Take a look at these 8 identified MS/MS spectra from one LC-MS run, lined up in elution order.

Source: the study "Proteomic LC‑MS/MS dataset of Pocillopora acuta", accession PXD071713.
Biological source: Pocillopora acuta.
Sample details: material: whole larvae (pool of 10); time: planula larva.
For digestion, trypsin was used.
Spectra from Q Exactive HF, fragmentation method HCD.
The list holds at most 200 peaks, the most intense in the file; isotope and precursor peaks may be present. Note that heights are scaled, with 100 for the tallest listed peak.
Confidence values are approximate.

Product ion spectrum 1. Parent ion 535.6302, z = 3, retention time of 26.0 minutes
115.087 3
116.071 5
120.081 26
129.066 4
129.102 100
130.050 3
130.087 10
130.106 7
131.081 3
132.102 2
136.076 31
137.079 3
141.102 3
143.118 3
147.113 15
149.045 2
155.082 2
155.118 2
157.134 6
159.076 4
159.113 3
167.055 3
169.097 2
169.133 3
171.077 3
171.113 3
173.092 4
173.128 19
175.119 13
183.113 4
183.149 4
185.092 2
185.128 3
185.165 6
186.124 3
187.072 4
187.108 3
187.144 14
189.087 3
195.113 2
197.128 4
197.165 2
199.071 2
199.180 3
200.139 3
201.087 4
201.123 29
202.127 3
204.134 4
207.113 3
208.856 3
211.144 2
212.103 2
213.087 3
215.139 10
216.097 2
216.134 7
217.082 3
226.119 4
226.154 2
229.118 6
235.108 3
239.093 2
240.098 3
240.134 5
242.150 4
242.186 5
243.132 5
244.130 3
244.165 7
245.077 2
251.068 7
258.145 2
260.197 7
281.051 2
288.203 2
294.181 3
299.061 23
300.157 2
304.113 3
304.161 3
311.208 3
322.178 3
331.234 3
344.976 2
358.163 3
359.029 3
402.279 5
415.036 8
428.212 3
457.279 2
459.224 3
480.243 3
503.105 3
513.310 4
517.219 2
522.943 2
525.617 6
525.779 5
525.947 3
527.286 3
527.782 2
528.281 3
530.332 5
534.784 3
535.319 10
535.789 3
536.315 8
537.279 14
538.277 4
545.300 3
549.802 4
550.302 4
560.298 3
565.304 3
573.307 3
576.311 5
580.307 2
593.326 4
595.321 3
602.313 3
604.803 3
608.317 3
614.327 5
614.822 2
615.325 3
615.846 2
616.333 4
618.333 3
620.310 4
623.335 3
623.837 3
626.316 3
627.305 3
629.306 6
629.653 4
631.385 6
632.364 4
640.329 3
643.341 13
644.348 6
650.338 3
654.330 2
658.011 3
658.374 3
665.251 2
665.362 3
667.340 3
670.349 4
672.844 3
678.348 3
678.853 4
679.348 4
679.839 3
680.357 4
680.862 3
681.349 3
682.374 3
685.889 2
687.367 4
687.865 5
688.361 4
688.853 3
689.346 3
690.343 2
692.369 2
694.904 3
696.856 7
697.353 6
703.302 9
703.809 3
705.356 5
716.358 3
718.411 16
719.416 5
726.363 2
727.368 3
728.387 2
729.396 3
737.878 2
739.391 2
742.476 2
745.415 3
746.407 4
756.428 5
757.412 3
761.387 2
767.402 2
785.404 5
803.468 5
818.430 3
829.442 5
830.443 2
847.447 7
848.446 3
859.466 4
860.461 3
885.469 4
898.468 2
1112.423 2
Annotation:
y1 147.113
y2 260.197
y3 331.234
y4 402.279
y5 530.332
y6 631.385
y7 718.411
y8 847.447
b2 216.134
b4 457.279
b6 643.341
b6++ 322.178
b7 756.428
b8 885.469
b10++ 537.279
y1-H2O 129.102
y1-NH3 130.087
y2-H2O 242.186
y5-NH3 513.310
y8-H2O 829.442
b3-H2O 311.208
b6-NH3 626.316
b7-NH3 739.391
b10-H2O++ 528.281
y1-H2O iso1 130.106
b6 iso1 644.348
y7 iso1 719.416
y8-H2O iso1 830.443
y8 iso1 848.446
Putative peptide: SKLQADLESTQAALK via the M+2 peak
Confidence: 99%
Close rivals: none
Share of listed intensity explained: 27%
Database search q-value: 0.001
Order taken from the database: S1-K2, L3-Q4, A5-D6

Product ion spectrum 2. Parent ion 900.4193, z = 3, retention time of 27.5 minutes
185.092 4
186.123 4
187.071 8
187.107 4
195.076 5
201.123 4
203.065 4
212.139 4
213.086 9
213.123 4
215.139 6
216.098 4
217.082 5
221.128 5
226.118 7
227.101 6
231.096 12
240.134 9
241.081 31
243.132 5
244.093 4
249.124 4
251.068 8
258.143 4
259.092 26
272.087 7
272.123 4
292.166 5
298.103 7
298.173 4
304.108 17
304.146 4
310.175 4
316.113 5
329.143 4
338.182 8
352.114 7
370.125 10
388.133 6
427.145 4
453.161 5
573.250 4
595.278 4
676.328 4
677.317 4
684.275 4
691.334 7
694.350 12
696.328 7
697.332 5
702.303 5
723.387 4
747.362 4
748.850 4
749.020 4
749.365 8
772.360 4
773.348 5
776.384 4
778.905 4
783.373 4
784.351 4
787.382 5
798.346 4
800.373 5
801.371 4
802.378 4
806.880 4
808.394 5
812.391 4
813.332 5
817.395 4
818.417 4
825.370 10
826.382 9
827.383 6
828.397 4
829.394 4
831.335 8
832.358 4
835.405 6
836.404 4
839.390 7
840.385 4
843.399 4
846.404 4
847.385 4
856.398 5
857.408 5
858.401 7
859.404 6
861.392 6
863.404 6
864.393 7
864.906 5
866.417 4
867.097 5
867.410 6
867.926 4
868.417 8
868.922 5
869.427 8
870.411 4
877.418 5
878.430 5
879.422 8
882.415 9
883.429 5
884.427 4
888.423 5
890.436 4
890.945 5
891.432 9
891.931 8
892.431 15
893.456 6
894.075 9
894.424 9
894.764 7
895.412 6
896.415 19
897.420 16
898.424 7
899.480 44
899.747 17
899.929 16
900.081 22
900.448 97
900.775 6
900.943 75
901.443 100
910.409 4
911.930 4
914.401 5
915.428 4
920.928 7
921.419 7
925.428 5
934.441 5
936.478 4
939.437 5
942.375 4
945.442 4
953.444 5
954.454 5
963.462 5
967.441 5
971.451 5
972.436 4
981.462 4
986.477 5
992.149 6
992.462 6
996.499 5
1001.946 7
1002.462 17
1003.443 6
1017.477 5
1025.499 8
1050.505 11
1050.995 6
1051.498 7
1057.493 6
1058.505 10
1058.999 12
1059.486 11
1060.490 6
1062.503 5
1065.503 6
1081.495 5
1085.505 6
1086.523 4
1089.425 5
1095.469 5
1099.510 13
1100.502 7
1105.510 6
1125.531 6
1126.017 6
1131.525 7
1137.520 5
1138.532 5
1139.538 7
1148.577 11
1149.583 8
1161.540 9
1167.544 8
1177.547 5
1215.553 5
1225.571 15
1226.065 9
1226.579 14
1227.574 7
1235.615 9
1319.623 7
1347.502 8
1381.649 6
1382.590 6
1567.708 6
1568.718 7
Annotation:
y2 338.182
y5 595.278
y6 696.328
y7 825.370
y8 896.415
y10 1138.532
y11 1225.571
y13 1381.649
y13++ 691.334
y14++ 748.850
y18++ 1001.946
y19++ 1058.505
b2 203.065
b4 453.161
b6 694.350
b9 1085.505
b3-H2O 272.087
b6-H2O 676.328
b6-NH3 677.317
b7-H2O 839.390
b8-NH3 953.444
b18-NH3++ 992.462
y6 iso1 697.332
y8 iso1 897.420
y8 iso2 898.424
b8-NH3 iso1 954.454
y19++ iso1 1058.999
y10 iso1 1139.538
y11 iso1 1226.579
y11 iso2 1227.574
Putative peptide: DSSYKLYLDDDGVSNKAETAGEYR via the M+3 peak
Confidence: 90%
Close rivals: none
Share of listed intensity explained: 15%
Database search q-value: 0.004
Order taken from the database: D1-S2, S3-Y4, Y7-D9, G12-V13, N15-K16, A20-E22, Y23-R24

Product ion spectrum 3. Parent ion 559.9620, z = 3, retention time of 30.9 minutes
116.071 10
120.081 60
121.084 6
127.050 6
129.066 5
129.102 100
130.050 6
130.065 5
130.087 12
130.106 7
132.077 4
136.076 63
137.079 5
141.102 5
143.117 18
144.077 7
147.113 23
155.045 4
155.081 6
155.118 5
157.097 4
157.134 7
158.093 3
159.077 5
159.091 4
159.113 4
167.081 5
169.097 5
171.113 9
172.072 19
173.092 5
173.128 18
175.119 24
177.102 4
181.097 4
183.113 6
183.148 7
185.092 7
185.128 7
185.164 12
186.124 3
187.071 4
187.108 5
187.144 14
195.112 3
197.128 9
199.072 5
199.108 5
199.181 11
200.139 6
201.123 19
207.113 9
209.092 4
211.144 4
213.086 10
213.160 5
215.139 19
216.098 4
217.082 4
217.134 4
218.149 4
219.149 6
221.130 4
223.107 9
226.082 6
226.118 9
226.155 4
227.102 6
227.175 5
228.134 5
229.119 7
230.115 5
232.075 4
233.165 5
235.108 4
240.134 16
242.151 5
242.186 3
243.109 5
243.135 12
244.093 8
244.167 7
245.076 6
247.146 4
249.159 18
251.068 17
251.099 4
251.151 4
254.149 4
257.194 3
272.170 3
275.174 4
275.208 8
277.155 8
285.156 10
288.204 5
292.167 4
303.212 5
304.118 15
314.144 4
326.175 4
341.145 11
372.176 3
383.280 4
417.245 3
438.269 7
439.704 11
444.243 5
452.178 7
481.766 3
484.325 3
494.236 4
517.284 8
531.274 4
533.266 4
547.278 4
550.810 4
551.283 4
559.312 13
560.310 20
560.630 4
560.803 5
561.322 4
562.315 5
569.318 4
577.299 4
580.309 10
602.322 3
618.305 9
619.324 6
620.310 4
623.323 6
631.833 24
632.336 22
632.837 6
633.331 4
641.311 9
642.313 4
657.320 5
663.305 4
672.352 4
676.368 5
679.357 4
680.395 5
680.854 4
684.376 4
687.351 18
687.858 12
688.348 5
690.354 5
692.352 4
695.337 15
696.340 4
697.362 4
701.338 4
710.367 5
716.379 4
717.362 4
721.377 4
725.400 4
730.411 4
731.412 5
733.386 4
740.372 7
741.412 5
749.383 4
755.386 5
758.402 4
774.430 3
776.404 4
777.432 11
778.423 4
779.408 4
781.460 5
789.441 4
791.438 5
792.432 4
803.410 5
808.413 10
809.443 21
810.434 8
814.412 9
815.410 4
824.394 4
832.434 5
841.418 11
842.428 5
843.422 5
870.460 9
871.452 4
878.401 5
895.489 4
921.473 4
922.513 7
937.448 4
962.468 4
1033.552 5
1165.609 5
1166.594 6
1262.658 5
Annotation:
y1 147.113
y2 275.208
y3 438.269
y5 680.395
y6 809.443
y7 922.513
y9 1165.609
y10 1262.658
y10++ 631.833
b2 172.072
b3 285.156
y1-H2O 129.102
y1-NH3 130.087
y6-H2O 791.438
y8-NH3 1033.552
y8-NH3++ 517.284
y10-NH3++ 623.323
y11-H2O++ 687.351
b2-NH3 155.045
a2 144.077
int(PDQ) 341.145
int(IEE) 372.176
imm(Y) 136.076
imm(Y) iso1 137.079
y10++ iso1 632.336
y10++ iso2 632.837
y11-H2O++ iso1 687.858
Putative peptide: NGIEPDQIEELYKK via the M+2 peak
Confidence: 99%
Close rivals: none
Share of listed intensity explained: 27%
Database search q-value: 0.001
Order taken from the database: N1-G2, D6-Q7, E10-L11

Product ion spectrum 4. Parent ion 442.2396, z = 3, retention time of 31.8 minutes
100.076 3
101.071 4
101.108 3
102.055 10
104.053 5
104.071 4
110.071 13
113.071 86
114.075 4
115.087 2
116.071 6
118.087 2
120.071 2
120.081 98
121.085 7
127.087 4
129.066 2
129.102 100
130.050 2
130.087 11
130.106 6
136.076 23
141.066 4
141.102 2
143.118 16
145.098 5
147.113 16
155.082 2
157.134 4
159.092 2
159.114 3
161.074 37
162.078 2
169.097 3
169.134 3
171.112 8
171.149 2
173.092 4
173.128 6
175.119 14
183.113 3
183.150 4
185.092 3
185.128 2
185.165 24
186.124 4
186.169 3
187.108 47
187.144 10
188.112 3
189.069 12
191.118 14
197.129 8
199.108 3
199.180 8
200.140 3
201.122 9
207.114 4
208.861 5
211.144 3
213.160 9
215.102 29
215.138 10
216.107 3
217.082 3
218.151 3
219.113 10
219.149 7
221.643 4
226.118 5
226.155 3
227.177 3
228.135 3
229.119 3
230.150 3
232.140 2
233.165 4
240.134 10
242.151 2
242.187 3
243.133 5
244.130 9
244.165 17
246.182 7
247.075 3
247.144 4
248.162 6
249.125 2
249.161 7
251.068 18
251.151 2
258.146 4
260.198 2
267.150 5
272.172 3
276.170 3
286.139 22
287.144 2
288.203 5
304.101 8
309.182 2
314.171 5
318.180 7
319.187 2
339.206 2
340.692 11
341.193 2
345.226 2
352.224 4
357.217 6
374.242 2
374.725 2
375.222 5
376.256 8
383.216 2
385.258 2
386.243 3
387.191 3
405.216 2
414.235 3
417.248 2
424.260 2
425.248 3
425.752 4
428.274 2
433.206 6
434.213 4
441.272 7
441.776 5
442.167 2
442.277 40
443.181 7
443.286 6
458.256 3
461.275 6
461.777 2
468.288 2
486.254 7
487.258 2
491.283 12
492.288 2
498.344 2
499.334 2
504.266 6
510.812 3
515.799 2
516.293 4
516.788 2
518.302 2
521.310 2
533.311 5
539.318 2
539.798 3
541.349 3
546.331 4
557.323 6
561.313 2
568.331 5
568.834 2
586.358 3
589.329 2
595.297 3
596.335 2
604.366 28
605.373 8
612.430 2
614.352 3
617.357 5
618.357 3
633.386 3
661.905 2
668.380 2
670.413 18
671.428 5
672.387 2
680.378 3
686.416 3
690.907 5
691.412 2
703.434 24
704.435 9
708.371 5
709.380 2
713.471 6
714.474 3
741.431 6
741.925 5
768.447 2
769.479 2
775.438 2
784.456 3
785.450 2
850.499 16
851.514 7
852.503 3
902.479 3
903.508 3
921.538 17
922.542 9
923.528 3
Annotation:
y1 147.113
y2 248.162
y3 376.256
y4 491.283
y5 604.366
y6 703.434
y6++ 352.224
y7 850.499
y7++ 425.752
y8 921.538
y8++ 461.275
y9++ 510.812
y10++ 568.331
b2 189.069
b3 304.101
y1-H2O 129.102
y1-NH3 130.087
y2-H2O 230.150
y2-NH3++ 116.071
y5-H2O 586.358
y6-NH3 686.416
y7-NH3++ 417.248
a2 161.074
int(DVA) 286.139
int(VAF) 318.180
int(DVAF) 433.206
imm(K) 101.108
imm(M) 104.053
imm(F) 120.081
imm(F) iso1 121.085
y1-H2O iso1 130.106
a2 iso1 162.078
int(DVA) iso1 287.144
int(VAF) iso1 319.187
int(DVAF) iso1 434.213
y8++ iso1 461.777
y4 iso1 492.288
y10++ iso1 568.834
y5 iso1 605.373
y6 iso1 704.435
y8 iso1 922.542
Putative peptide: GMDVAFVIDKTK via the M+1 peak
Confidence: 99%
Close rivals: none
Share of listed intensity explained: 37%
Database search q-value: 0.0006
Source protein: VWFA domain-containing protein (PMEA_00016458, A0AAU9VUV0)
Residues: 222-233
Order taken from the database: G1-M2

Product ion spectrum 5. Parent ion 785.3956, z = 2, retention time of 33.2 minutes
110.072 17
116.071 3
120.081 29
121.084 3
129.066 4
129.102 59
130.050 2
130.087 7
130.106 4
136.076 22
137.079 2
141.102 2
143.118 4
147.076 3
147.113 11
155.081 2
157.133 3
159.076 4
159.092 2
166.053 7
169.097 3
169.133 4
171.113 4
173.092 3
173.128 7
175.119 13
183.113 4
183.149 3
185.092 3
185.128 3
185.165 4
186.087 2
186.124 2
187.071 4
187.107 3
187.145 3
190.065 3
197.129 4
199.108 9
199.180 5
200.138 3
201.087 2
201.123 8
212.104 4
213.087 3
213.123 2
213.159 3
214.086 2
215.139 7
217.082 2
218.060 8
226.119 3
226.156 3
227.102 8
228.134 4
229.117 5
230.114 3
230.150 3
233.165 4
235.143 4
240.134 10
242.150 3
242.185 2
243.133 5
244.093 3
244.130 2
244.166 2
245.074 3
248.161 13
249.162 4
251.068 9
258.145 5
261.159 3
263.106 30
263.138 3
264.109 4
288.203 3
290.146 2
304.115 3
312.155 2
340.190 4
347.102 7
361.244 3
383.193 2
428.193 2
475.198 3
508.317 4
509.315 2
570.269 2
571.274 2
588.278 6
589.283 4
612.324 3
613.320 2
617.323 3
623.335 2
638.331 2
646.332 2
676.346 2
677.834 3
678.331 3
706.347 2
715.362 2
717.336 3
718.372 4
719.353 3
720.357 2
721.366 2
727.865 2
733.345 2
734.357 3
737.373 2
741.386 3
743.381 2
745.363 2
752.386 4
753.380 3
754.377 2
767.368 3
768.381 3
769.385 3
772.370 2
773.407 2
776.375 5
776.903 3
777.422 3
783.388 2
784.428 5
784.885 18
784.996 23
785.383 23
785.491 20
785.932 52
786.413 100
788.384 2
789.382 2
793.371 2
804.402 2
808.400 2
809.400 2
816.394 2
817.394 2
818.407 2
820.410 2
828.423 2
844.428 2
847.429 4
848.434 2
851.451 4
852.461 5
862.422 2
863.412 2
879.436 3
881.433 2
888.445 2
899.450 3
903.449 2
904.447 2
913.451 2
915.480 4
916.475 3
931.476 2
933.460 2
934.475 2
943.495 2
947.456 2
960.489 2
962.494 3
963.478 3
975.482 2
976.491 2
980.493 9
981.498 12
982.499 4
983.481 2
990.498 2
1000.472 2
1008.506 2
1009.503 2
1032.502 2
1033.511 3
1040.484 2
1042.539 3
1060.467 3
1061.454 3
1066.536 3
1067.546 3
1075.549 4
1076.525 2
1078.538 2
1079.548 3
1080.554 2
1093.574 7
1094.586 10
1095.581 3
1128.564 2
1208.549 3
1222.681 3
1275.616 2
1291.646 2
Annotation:
y1 147.113
y2 248.161
y3 361.244
y4 508.317
y5 623.335
y6 752.386
y7 851.451
y8 980.493
y9 1093.574
b2 218.060
b3 347.102
b4 475.198
b5 588.278
b6 717.336
b7 816.394
b9 1060.467
y1-H2O 129.102
y1-NH3 130.087
y2-H2O 230.150
y8-H2O 962.494
y8-NH3 963.478
y12-H2O++ 718.372
b5-H2O 570.269
a2 190.065
imm(F) 120.081
imm(F) iso1 121.084
y1-H2O iso1 130.106
y2 iso1 249.162
b5-H2O iso1 571.274
b5 iso1 589.283
b7 iso1 817.394
y7 iso1 852.461
y8 iso1 981.498
y8 iso2 982.499
y9 iso1 1094.586
y9 iso2 1095.581
Putative peptide: NCEKIEVEDFLTK via the M+2 peak
Confidence: 90%
Close rivals: none
Source protein: Uncharacterized protein (pdam_00002946, A0A3M6U8U5)
Residues: 73-85

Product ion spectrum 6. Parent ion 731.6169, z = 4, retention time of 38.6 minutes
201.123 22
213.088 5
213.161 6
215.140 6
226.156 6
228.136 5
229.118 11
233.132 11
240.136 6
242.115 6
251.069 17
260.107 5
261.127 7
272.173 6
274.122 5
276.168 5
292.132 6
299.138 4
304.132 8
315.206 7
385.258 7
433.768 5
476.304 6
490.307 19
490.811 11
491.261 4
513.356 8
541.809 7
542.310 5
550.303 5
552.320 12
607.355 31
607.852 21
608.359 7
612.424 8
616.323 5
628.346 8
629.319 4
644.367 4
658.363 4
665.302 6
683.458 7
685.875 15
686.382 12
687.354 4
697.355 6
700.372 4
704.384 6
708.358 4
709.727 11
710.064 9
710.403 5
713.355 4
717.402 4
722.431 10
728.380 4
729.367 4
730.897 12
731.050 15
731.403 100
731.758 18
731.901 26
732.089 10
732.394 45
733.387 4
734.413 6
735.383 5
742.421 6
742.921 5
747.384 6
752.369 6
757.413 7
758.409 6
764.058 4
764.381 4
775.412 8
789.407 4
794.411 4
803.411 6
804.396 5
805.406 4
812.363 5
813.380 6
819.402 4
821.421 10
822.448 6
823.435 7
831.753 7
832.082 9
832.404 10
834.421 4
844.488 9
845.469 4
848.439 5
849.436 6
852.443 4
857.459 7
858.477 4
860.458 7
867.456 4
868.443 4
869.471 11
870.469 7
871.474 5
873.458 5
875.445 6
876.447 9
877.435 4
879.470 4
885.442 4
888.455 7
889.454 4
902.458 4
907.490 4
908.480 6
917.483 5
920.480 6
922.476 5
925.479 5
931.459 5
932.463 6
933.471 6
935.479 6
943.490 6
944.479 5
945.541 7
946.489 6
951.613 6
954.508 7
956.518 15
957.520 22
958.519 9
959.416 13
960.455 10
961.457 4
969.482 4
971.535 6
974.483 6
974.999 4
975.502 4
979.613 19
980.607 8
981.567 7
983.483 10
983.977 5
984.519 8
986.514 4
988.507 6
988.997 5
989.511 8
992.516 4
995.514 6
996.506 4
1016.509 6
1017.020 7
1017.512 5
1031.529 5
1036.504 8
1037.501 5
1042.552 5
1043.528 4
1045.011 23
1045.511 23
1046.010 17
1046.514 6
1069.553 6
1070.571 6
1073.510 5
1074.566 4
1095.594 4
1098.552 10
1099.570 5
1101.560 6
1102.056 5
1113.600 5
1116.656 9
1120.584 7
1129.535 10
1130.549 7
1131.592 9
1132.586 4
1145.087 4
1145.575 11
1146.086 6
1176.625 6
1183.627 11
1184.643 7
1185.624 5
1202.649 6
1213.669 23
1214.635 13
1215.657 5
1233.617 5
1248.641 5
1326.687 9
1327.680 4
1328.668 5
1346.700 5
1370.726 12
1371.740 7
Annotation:
y2 276.168
y4 552.320
y6 722.431
y8 984.519
y9 1098.552
y11 1326.687
y18++ 1016.509
y19++ 1045.011
y20++ 1101.560
y21++ 1145.087
y23+++ 831.753
y25+++ 888.455
b14 1248.641
b23++ 1129.535
y19-NH3++ 1036.504
b3-H2O 242.115
b4-H2O 299.138
b7-H2O 616.323
b10-H2O 873.458
y23+++ iso1 832.082
y19++ iso1 1045.511
y19++ iso2 1046.010
y19++ iso3 1046.514
y20++ iso1 1102.056
y11 iso1 1327.680
Putative peptide: GTTGLGFSIGGGKDNPHIDNDFGIYITR via the M+1 peak
Confidence: 90%
Close rivals: none
Share of listed intensity explained: 13%
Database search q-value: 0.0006
Order taken from the database: G1-T3, G4-L5, G6-F7, G11-D14, N15-H17, I18-D19, D21-F22, Y25-I26, T27-R28

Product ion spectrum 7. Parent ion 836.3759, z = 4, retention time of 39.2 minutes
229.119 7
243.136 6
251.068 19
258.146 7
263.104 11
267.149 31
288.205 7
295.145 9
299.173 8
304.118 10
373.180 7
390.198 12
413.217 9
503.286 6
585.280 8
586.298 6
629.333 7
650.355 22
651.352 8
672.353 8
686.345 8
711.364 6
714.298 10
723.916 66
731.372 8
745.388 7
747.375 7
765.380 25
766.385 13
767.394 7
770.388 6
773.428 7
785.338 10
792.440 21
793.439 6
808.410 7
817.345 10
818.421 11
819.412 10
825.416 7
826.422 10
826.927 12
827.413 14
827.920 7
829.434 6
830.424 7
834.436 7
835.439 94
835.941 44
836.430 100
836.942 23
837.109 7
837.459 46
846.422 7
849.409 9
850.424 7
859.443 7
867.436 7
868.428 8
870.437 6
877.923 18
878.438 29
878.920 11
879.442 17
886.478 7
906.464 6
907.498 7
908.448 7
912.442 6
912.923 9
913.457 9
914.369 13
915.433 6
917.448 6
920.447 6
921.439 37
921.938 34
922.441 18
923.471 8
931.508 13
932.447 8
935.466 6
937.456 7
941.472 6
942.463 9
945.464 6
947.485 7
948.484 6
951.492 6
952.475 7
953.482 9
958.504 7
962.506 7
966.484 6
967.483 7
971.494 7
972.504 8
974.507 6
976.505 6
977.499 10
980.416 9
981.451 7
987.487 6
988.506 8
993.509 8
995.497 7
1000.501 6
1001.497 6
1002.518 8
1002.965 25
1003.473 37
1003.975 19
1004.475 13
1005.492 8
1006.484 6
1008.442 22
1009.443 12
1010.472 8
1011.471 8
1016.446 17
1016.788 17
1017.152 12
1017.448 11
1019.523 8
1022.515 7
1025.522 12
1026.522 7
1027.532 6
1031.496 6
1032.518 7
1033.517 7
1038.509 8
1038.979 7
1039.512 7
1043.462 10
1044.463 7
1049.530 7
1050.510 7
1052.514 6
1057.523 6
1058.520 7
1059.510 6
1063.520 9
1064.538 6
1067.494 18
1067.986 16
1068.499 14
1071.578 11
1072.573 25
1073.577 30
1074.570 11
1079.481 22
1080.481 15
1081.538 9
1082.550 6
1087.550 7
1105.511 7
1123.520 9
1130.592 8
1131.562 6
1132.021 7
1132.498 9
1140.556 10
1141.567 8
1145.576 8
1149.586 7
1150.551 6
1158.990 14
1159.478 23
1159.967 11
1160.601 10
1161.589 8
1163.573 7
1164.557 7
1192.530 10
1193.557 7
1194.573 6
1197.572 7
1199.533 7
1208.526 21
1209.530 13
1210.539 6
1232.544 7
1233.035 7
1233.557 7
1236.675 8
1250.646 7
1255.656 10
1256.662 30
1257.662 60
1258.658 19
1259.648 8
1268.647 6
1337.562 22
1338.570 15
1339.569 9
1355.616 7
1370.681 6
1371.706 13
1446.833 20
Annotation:
y3 390.198
y4 503.286
y5 650.355
y6 765.380
y8 1025.522
y9 1140.556
y14++ 849.409
y15++ 877.923
y16++ 921.439
y17++ 1002.965
y18++ 1067.494
y19++ 1132.021
y26+++ 1016.446
b2 295.145
b8 1008.442
b9 1079.481
b10 1208.526
b11 1337.562
b20++ 1158.990
y2-H2O 258.146
y4-H2O++ 243.136
y6-H2O 747.375
y9-NH3 1123.520
y16-H2O++ 912.442
y16-NH3++ 912.923
b13-H2O++ 785.338
a2 267.149
y6 iso1 766.385
y6 iso2 767.394
y16++ iso1 921.938
y16++ iso2 922.441
y17++ iso1 1003.473
y17++ iso2 1003.975
y17++ iso3 1004.475
b8 iso1 1009.443
y26+++ iso1 1016.788
y8 iso1 1026.522
y8 iso2 1027.532
b9 iso1 1080.481
y9 iso1 1141.567
b10 iso1 1209.530
b10 iso2 1210.539
b11 iso1 1338.570
b11 iso2 1339.569
Putative peptide: FFPRDSEEAEEYSGGRSEQDFIDFLNEK via the M+1 peak
Confidence: 99%
Close rivals: none
Share of listed intensity explained: 27%
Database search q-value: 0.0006
Order taken from the database: P3-E8, G15-Q19, F21-I22, N26-K28

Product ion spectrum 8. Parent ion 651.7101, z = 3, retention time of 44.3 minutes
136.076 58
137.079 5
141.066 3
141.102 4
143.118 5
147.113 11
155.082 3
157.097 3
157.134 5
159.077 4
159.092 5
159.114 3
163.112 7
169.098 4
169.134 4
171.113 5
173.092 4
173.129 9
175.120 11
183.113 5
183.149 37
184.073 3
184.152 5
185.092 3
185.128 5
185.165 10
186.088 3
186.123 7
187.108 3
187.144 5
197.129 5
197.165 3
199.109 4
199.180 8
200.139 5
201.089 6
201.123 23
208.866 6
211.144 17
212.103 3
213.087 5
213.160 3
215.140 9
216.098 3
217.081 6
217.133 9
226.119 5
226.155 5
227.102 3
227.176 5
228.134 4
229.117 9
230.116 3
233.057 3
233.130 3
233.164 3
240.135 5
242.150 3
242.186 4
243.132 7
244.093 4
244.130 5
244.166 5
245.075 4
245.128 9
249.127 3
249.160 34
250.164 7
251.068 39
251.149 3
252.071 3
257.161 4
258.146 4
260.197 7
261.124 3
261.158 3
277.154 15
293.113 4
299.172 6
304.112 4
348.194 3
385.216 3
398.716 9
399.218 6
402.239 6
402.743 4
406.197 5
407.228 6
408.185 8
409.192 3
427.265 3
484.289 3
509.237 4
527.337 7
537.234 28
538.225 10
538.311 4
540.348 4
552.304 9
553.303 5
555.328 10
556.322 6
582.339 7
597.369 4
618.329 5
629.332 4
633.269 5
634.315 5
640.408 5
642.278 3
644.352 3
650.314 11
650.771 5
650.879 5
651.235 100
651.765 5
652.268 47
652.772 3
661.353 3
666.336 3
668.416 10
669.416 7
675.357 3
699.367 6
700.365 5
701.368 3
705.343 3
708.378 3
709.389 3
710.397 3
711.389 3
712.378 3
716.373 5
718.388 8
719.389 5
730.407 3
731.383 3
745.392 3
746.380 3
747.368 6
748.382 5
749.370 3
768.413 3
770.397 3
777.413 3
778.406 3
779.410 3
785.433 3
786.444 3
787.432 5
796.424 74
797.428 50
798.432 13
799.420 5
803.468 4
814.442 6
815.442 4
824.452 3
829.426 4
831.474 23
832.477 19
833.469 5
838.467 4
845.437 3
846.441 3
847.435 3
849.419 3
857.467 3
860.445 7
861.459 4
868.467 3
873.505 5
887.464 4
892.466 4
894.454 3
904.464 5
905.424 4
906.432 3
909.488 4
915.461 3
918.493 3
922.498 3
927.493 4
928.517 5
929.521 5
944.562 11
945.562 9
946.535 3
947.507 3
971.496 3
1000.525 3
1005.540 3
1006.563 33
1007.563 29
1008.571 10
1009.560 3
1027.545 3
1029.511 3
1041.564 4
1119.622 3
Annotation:
y1 147.113
y2 260.197
y4 552.304
y5 699.367
y6 796.424
y6++ 398.716
y8 1006.563
b2 277.154
b3 348.194
b7 718.388
b8 831.474
b9 944.562
y2-H2O 242.186
b8-NH3 814.442
a2 249.160
int(LAG) 242.150
int(AGK) 257.161
int(QGL) 299.172
int(YEI) 406.197
int(KQGL) 427.265
int(PFYE) 537.234
int(PIPFY) 618.329
int(PFYEI) 650.314
int(PIPFYE) 747.368
imm(Y) 136.076
imm(Y) iso1 137.079
a2 iso1 250.164
y6++ iso1 399.218
y4 iso1 553.303
y5 iso1 700.365
y5 iso2 701.368
b7 iso1 719.389
y6 iso1 797.428
y6 iso2 798.432
b8-NH3 iso1 815.442
b8 iso1 832.477
b9 iso1 945.562
y8 iso1 1007.563
y8 iso2 1008.571
Putative peptide: YLAGKQGLIPIPFYEIK via the M+3 peak
Confidence: 99%
Close rivals: none
Share of listed intensity explained: 37%
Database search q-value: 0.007
Order taken from the database: Y1-L2, G4-G7, P10-I11, Y14-E15